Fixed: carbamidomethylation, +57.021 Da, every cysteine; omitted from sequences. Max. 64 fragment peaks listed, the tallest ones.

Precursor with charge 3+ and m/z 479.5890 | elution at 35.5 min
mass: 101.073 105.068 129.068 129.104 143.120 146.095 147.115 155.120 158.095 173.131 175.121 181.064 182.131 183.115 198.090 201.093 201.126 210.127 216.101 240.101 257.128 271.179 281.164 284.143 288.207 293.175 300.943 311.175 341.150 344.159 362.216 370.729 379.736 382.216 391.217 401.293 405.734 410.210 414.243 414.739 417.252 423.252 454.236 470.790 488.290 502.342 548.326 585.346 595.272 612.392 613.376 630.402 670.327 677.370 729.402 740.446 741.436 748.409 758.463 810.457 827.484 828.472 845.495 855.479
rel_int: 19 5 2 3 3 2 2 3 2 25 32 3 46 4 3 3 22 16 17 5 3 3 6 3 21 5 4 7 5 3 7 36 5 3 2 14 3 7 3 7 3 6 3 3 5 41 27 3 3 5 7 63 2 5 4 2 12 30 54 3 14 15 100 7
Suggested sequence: CTHPVLSGPAIER - 55%
Measured neutral mass: 1435.745 Da
Annotation: 158.095 (y1-NH3) | 175.121 (y1) | 293.175 (y5 2+) | 417.252 (y3) | 488.290 (y4) | 585.346 (y5) | 595.272 (b5) | 729.402 (y7)

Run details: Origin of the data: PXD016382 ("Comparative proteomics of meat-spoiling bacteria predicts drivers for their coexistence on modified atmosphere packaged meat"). The sample: material: bacterial cells; medium: meat simulation medium; time: exponential growth phase. Proteins were subjected to digestion with trypsin. Fragment spectra were generated by HCD and measured on Q Exactive HF-X.